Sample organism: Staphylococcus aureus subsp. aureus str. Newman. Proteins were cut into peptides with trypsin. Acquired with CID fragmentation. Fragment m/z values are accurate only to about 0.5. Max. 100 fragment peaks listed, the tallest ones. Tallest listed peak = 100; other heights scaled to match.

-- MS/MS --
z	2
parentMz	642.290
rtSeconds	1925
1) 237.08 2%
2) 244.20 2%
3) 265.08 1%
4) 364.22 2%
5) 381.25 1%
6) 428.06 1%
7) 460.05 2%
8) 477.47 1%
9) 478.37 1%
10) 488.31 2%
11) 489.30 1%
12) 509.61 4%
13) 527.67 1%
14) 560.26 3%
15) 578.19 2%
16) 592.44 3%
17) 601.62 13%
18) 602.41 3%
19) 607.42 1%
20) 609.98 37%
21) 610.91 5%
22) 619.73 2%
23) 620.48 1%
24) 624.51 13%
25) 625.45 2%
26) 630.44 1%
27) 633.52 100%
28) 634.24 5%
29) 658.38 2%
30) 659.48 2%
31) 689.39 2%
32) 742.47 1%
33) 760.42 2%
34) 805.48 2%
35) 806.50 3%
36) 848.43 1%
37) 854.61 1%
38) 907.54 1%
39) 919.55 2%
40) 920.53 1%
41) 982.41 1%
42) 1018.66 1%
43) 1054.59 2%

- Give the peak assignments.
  {"y4": 560.26, "y5 +E": 689.39, "p-H2O(2+)": 633.52}

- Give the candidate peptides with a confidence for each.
  1. QTM[Oxidation]FAEFEHK, probability 0.99

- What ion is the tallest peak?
  m/z 633.52 = p-H2O(2+); the whole peptide after loss of water.

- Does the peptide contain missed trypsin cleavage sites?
  No.